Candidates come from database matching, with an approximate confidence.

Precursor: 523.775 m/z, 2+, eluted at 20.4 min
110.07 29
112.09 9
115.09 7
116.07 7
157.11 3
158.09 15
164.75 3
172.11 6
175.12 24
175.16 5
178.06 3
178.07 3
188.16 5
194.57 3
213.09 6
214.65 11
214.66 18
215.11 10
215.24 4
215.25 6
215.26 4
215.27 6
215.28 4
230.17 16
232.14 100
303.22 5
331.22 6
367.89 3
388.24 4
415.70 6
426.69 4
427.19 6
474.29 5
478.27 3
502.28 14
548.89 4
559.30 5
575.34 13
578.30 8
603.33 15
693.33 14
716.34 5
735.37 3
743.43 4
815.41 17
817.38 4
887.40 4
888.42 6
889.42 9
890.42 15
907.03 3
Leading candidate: [TMT6plex]-TGNTPDGR [0.98]
Modified residues: a TMT 6/10/11-plex tag on the N-terminus
Calculated mass: 1045.5355 Da
Matched intensity: 55%
Bond coverage: 6 of 7
Measured neutral mass: 1045.535 Da
Assignments:
110.07 29 ?
112.09 9 Imm-R-NH3
115.09 7 ?
116.07 7 ?
157.11 3 y1-H2O
158.09 15 y1-NH3
164.75 3 ?
172.11 6 ?
175.12 24 y1
175.16 5 ?
178.06 3 ?
178.07 3 ?
188.16 5 ?
194.57 3 ?
213.09 6 PD internal
214.65 11 ?
214.66 18 ?
215.11 10 y2-NH3
215.24 4 ?
215.25 6 ?
215.26 4 ?
215.27 6 ?
215.28 4 ?
230.17 16 cleaved tag
232.14 100 y2
303.22 5 a1
331.22 6 b1
367.89 3 ?
388.24 4 b2
415.70 6 ?
426.69 4 ?
427.19 6 y4-NH3
474.29 5 a3
478.27 3 ?
502.28 14 b3
548.89 4 ?
559.30 5 ?
575.34 13 a4
578.30 8 ?
603.33 15 b4
693.33 14 ?
716.34 5 y7
735.37 3 ?
743.43 4 ?
815.41 17 b6
817.38 4 ?
887.40 4 ?
888.42 6 ?
889.42 9 ?
890.42 15 ?
907.03 3 ?

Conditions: Proteolysis: trypsin.